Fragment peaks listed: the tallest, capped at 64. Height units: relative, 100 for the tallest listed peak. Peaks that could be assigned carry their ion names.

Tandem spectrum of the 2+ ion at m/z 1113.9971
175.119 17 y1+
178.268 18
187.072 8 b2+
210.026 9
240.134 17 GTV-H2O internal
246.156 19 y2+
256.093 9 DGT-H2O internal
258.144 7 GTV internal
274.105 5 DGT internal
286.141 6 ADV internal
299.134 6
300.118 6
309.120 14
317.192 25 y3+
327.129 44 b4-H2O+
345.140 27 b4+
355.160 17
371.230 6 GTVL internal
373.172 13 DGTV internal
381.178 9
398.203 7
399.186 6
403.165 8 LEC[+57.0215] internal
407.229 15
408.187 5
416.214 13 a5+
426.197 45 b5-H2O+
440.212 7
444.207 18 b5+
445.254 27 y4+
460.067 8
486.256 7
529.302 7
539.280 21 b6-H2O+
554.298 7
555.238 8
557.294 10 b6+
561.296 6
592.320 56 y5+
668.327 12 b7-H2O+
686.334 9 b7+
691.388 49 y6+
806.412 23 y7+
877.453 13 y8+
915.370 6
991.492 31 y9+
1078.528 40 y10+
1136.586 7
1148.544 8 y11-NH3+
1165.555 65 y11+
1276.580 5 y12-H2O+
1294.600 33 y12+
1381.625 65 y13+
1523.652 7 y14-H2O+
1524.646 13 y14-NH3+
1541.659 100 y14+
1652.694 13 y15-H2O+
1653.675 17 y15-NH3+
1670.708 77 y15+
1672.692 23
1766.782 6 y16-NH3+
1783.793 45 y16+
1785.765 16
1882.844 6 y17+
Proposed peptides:
- ADGTVLEC[+57.0215]SESSNADVFQAAR, probability 0.99
Modifications: carbamidomethylation on C8
Elemental formula: C90H143N27O37S
Precursor error: -2.8 ppm
Cleavages seen: 18 of 20
Source protein: L-gulonolactone oxidase (Gulo, P58710)
Protein's organism: Mus musculus
Observed mass: 2225.980 Da

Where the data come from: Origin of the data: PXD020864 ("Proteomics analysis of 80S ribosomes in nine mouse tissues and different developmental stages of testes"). Origin (species): Mus musculus. Sample details: material: liver; time: adult; extract: 80S ribosome (monosome) proteins. The peptides come from proteins digested with trypsin. MS instrument: Orbitrap Fusion Lumos | fragmentation: HCD.